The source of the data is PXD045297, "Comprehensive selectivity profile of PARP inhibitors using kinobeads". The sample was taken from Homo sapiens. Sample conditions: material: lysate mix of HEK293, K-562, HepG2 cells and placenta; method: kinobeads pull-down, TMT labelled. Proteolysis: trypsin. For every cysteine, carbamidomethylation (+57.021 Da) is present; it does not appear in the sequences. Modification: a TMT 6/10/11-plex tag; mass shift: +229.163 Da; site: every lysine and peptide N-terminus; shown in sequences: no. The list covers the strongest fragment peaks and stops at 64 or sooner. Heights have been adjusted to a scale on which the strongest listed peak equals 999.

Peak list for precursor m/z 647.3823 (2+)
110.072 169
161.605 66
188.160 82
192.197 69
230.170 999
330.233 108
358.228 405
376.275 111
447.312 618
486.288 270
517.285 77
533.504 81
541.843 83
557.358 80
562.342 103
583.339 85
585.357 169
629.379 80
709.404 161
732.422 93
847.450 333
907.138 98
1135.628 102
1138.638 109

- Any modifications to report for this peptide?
  None to report.

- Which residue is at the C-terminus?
  K (lysine).

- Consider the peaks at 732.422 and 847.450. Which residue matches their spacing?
  Subtraction gives 115.028, which matches the residue mass of aspartate (D) (115.027).

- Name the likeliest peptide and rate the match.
  QQVFDAK
Confidence: 0.99
Also possible: none close

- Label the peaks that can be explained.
  y1 at 376.275, y2 at 447.312, y3 at 562.342, y4 at 709.404, b1 at 358.228, b2 at 486.288, b3 at 585.357, b4 at 732.422, b5 at 847.450, a1 at 330.233, a3 at 557.358, intact tag at 230.170